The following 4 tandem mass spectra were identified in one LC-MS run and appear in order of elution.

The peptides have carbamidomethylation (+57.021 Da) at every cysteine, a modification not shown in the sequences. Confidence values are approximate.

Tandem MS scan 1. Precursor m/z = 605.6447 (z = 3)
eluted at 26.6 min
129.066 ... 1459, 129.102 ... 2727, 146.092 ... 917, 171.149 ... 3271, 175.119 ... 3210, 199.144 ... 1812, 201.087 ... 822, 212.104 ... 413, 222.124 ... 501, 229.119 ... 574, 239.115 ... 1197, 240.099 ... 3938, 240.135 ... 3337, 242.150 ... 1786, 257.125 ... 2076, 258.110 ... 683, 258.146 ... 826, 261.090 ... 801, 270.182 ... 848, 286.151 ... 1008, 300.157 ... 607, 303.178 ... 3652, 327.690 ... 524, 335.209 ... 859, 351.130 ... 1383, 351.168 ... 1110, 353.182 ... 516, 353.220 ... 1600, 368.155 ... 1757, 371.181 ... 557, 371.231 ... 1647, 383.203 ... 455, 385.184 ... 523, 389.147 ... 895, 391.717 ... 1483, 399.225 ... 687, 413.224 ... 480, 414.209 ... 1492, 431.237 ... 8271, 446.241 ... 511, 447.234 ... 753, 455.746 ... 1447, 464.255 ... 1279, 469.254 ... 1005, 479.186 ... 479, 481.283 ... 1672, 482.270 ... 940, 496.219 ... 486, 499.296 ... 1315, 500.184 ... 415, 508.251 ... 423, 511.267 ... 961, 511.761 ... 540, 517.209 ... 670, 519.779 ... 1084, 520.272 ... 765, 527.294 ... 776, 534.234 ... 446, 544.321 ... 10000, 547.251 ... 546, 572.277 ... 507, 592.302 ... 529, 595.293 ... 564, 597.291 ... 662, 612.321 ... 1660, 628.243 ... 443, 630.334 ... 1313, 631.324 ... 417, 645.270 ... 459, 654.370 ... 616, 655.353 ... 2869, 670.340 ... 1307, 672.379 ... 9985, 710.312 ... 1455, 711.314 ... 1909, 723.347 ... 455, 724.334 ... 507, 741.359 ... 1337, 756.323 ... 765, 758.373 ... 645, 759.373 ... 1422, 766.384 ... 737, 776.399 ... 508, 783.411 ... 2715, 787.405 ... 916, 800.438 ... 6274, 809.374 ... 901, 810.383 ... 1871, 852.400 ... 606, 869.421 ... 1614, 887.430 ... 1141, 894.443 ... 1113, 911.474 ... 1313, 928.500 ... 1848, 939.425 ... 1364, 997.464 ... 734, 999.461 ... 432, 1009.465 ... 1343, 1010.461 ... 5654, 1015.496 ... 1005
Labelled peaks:
175.12  y1
240.10  EQ-H2O internal
240.14  b2-H2O
242.15  LQ internal
257.13  QQ internal
258.11  EQ internal
258.15  b2
261.09  ME internal
286.15  y2-NH3
303.18  y2
353.22  b3-H2O
371.18  b6-H2O++
371.23  b3
385.18  QQQ internal
389.15  QME internal
413.22  y3-H2O
414.21  y3-NH3
431.24  y3
481.28  b4-H2O
508.25  b8++
517.21  QMEQ internal
520.27  y8-NH3++
527.29  y4-NH3
544.32  y4
572.28  b9++
612.32  b5-H2O
630.33  b5
655.35  y5-NH3
672.38  y5
741.36  b6-H2O
759.37  b6
783.41  y6-NH3
800.44  y6
869.42  b7-H2O
887.43  b7
911.47  y7-NH3
928.50  y7
1015.50  b8
Assignment: EKLQMEQQQQLQQR
Reliability: 99%

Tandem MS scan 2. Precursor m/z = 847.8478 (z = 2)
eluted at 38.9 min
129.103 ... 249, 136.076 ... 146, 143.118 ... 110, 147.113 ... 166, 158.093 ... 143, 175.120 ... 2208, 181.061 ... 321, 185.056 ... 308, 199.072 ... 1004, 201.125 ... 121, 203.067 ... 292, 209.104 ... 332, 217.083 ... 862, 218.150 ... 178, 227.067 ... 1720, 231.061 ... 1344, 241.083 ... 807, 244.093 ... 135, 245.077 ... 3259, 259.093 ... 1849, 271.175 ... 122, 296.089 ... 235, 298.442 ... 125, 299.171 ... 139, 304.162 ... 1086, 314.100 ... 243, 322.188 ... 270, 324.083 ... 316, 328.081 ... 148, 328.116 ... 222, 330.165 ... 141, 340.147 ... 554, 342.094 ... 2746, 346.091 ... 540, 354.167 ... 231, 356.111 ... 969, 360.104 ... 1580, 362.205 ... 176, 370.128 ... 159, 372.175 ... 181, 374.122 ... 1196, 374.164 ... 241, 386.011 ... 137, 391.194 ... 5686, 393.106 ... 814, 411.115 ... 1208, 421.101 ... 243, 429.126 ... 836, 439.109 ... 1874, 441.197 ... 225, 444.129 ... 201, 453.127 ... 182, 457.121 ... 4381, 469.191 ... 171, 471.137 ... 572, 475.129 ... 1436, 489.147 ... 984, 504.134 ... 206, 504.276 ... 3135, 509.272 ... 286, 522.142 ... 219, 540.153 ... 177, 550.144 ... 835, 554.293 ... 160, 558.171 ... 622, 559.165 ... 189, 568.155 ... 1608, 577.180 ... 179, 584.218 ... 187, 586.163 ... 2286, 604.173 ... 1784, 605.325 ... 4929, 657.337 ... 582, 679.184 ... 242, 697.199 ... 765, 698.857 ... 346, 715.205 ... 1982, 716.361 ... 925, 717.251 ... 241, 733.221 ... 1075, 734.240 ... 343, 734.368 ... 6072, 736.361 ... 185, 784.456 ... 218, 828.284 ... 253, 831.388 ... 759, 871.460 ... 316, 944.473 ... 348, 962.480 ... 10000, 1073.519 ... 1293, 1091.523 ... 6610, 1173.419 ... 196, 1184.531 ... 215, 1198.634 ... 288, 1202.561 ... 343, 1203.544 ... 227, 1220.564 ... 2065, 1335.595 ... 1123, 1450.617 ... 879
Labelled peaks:
158.09  y1-NH3
175.12  y1
201.13  LS internal
203.07  DD-CO internal
217.08  a2
227.07  b2-H2O
231.06  DD internal
241.08  EE-H2O internal
245.08  b2
259.09  EE internal
304.16  y2
330.17  LSE internal
342.09  b3-H2O
346.09  DDD internal
354.17  EEL-H2O internal
356.11  DEE-H2O internal
360.10  b3
372.18  EEL internal
374.12  DEE internal
374.16  y3-NH3
391.19  y3
457.12  b4-H2O
475.13  b4
489.15  DDEE internal
504.28  y4
586.16  b5-H2O
604.17  b5
605.33  y5
715.21  b6-H2O
716.36  y6-H2O
733.22  b6
734.37  y6
828.28  b7-H2O
831.39  y7-H2O
944.47  y8-H2O
962.48  y8
1073.52  y9-H2O
1091.52  y9
1202.56  y10-H2O
1203.54  y10-NH3
1220.56  y10
1335.60  y11
1450.62  y12
Assignment: EDDDEELDETLSER
Reliability: 99%

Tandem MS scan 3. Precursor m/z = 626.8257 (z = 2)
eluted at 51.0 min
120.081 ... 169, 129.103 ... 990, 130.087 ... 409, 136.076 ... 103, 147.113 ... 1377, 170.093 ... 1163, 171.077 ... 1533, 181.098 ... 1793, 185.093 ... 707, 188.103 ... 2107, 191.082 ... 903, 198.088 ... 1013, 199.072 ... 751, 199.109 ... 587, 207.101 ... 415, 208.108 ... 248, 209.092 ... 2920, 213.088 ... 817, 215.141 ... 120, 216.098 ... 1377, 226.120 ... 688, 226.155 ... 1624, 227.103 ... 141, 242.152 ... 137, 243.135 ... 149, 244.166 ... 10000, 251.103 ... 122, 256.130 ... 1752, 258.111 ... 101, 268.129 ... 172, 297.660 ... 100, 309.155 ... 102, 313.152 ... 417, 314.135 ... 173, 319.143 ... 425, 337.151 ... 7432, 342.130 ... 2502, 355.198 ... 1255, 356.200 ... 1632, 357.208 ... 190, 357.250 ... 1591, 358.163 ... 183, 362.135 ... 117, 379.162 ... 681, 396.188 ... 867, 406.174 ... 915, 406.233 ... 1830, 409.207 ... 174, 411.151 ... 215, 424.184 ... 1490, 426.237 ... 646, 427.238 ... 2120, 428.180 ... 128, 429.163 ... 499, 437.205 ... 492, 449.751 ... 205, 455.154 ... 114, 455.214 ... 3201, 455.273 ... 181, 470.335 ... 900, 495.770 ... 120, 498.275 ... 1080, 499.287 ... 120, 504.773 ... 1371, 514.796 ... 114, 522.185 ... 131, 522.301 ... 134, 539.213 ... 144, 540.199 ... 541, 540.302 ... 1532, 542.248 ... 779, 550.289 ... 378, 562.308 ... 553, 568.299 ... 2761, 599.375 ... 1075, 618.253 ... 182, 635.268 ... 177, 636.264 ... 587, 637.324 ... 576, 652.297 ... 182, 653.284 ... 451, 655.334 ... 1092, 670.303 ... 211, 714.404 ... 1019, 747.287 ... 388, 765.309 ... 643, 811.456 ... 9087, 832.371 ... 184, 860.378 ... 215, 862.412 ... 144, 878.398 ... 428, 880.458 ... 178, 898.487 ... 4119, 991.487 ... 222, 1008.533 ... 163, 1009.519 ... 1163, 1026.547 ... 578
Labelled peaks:
129.10  y1-H2O
130.09  y1-NH3
147.11  y1
185.09  SP internal
188.10  QS-CO internal
198.09  QS-H2O internal
199.11  a2
209.09  b2-H2O
213.09  PD internal
215.14  EL-CO internal
216.10  QS internal
226.12  PQ internal
226.16  y2-H2O
227.10  b2
243.14  EL internal
244.17  y2
313.15  PQS internal
337.15  b3-H2O
342.13  PDE internal
357.25  y3
358.16  DEL internal
406.23  y7++
424.18  b4-H2O
428.18  QSPD internal
429.16  SPDE internal
449.75  y8++
455.21  PDEL internal
470.34  y4
504.77  y9-H2O++
562.31  y10++
568.30  PDELL internal
599.38  y5
636.26  b6-H2O
714.40  y6
765.31  b7-H2O
811.46  y7
878.40  b8-H2O
898.49  y8
991.49  b9-H2O
1008.53  y9-H2O
1009.52  y9-NH3
1026.55  y9
Assignment: EPQSPDELLPK
Reliability: 99%

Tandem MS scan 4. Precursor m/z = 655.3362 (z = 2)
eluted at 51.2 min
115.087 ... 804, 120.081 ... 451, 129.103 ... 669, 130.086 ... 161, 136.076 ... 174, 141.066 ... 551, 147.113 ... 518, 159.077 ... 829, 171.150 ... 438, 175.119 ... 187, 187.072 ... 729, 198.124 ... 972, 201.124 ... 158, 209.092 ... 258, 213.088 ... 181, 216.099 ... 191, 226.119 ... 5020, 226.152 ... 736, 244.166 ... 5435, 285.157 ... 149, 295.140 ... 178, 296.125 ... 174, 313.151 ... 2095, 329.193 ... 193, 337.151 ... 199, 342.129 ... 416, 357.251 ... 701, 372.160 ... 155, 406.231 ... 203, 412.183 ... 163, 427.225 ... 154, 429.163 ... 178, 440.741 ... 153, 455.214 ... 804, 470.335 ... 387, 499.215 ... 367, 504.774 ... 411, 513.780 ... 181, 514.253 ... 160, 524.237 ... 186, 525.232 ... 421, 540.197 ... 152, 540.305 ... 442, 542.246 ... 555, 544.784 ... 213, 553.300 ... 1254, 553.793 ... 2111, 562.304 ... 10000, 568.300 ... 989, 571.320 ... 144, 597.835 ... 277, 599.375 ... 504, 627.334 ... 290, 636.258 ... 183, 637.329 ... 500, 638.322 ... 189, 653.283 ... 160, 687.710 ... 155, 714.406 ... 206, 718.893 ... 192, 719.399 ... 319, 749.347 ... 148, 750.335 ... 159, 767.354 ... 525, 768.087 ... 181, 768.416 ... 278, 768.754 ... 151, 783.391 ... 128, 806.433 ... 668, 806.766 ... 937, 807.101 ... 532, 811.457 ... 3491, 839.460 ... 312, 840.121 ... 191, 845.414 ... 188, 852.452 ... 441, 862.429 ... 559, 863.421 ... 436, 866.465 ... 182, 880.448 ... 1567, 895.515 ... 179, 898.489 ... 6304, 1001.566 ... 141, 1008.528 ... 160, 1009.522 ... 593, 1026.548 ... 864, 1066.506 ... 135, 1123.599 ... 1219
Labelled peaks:
129.10  y1-H2O
130.09  y1-NH3
147.11  y1
159.08  a2
187.07  b2
198.12  PQ-CO internal
213.09  PD internal
216.10  QS internal
226.12  PQ internal
244.17  y2
295.14  PQS-H2O internal
313.15  PQS internal
342.13  PDE internal
357.25  y3
406.23  y7++
412.18  b4
429.16  SPDE internal
440.74  y8-H2O++
455.21  PDEL internal
470.34  y4
499.22  b5
504.77  y9-H2O++
513.78  y9++
525.23  PQSPD internal
553.30  y10-H2O++
553.79  y10-NH3++
562.30  y10++
568.30  PDELL internal
599.38  y5
714.41  y6
811.46  y7
898.49  y8
1008.53  y9-H2O
1009.52  y9-NH3
1026.55  y9
1066.51  b10
1123.60  y10
Assignment: GEPQSPDELLPK
Reliability: 99%

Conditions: The sample analysed here came from Homo sapiens. Which fragmentation method? HCD.